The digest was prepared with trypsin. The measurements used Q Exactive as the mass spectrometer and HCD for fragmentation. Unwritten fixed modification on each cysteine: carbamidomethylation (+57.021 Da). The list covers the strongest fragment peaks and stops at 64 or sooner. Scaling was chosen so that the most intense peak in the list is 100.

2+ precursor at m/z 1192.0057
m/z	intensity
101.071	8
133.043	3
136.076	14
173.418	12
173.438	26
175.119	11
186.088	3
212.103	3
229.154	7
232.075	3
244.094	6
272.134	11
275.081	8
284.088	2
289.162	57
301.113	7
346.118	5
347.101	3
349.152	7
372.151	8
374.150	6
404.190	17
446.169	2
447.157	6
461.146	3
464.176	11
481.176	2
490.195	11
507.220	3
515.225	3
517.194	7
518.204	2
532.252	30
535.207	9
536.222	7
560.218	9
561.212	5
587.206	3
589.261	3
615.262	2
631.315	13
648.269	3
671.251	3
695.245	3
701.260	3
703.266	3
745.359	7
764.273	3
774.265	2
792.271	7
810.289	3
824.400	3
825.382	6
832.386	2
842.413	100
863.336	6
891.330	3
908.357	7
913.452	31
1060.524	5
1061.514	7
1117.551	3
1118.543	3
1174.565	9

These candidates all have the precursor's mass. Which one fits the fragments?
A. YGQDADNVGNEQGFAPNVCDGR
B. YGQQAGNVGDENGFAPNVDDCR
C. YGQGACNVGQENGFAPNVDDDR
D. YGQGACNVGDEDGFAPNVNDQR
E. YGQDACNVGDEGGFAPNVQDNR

Answer: E
Matched b and y ions by option: 6 for A, 2 for B, 2 for C, 9 for D and 15 for E.

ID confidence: 99%
Identified fragments: 175.12: y1 | 289.16: y2 | 404.19: y3 | 532.25: y4 | 631.32: y5 | 745.36: y6 | 842.41: y7 | 913.45: y8 | 1060.52: y9 | 1117.55: y10 | 1174.57: y11 | 349.15: b3 | 464.18: b4 | 695.25: b6 | 908.36: b8 | 272.13: y2-NH3 | 515.23: y4-NH3 | 824.40: y7-H2O | 825.38: y7-NH3 | 446.17: b4-H2O | 447.16: b4-NH3 | 792.27: b7-NH3 | 891.33: b8-NH3 | 186.09: internal GQ | 212.10: internal PN | 232.08: internal AC | 244.09: internal QD | 275.08: internal CN | 301.11: internal GQD | 346.12: internal ACN | 347.10: internal DAC | 372.15: internal GQDA | 374.15: internal CNV | 461.15: internal DACN | 101.07: imm Q | 133.04: imm C(cam) | 136.08: imm Y